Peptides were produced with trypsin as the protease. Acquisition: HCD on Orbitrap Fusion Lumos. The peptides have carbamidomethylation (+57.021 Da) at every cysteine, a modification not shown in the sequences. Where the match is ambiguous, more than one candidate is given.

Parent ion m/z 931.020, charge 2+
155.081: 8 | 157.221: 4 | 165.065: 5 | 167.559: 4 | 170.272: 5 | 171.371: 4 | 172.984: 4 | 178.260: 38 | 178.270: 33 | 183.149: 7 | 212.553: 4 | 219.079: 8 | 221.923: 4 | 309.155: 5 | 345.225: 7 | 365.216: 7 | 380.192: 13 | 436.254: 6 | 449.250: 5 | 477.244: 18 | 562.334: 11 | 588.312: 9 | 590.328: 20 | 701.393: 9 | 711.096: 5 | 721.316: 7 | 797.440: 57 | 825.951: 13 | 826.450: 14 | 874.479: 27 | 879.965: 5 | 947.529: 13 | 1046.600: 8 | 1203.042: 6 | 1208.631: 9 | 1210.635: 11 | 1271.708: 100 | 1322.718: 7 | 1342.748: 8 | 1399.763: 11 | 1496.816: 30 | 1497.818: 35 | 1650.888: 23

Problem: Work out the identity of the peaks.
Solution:
345.225  y3 +GLR
588.312  y6 +GGE
701.393  y7 +L
947.529  y9 +FV
1046.600  y10 +V
1271.708  y13 +PGA
1342.748  y14 +A
1399.763  y15 +G
1496.816  y16 +P
797.440  y17++ +P
1650.888  y18 +G
825.951  y18++
874.479  y19++ +P
365.216  b4
590.328  b7 +PGA
183.149  a2
562.334  a7
155.081  internal-PG
309.155  internal-GPPG
380.192  internal-PGAPG
477.244  internal-PGPPGA
826.450  y18++ isotope
1497.818  y16 isotope

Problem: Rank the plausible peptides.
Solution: LPGPPGAPGAVFVLGGEGLR [99%]